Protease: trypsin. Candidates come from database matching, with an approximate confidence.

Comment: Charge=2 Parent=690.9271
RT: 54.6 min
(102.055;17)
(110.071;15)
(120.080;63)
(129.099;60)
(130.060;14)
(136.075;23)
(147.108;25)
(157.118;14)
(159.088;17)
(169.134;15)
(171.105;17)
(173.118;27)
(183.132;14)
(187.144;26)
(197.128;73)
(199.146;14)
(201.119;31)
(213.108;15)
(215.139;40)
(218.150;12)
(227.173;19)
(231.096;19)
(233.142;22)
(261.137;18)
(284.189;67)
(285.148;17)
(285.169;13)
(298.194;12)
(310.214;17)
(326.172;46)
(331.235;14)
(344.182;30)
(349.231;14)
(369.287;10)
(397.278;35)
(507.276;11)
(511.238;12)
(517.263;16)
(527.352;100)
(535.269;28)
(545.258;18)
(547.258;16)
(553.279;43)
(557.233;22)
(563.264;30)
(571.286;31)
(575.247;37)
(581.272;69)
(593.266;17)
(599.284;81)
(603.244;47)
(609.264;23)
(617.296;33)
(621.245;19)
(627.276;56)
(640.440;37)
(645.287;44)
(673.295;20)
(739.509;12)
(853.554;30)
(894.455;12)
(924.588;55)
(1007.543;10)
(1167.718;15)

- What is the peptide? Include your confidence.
  LTEIANVIPVIAK (very high, 99%)

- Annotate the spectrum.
  102.055 [imm(E)], 187.144 [a2], 197.128 [b2-H2O], 215.139 [b2], 218.150 [y2], 310.214 [internal VIP], 326.172 [b3-H2O], 331.235 [y3], 344.182 [b3], 527.352 [y5], 640.440 [y6], 739.509 [y7], 853.554 [y8], 924.588 [y9]

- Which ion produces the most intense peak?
  You are looking at y5 at m/z 527.352, which corresponds to the last 5 residues (PVIAK), charge 1+.

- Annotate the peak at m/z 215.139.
  m/z 215.139 = b2; the first 2 residues (LT), charge 1+.

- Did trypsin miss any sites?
  No, none.

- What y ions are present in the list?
  y2, y3, y5, y6, y7, y8 and y9.